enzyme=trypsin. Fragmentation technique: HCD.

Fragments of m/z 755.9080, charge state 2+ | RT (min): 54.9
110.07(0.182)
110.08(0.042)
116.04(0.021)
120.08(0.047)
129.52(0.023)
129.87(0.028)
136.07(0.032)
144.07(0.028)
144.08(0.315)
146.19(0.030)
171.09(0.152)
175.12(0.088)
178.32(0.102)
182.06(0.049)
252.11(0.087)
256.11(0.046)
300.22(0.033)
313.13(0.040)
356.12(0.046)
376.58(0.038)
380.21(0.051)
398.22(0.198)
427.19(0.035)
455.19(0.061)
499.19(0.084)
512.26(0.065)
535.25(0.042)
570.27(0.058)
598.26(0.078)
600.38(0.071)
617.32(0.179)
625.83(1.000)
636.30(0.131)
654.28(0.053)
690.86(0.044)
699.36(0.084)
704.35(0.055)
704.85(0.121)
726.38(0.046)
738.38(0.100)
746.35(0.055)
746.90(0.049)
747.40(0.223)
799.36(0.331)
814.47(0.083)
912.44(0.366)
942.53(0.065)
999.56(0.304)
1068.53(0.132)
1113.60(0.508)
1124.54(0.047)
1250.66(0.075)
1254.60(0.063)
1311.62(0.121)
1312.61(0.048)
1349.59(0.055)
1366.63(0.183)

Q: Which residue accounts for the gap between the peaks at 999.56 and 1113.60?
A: The distance between the peaks is 114.04, which fits the residue mass of asparagine (N), 114.04.

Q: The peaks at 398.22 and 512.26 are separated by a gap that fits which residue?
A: Spacing 114.04 -> asparagine (N), residue mass 114.04.

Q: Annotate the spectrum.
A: 175.12 [y1], 600.38 [y6], 814.47 [y8], 942.53 [y9], 999.56 [y10], 1113.60 [y11], 1250.66 [y12], 625.83 [y12 2+], 398.22 [b3], 512.26 [b4], 1124.54 [b11], 617.32 [y12-NH3 2+], 690.86 [y13-NH3 2+], 380.21 [b3-H2O], 746.90 [p-H2O 2+], 747.40 [p-NH3 2+], 252.11 [int(HN)], 110.07 [immonium H], 120.08 [immonium F]

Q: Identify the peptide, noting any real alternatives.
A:
1) LFHNGQDVAAALVR | 99%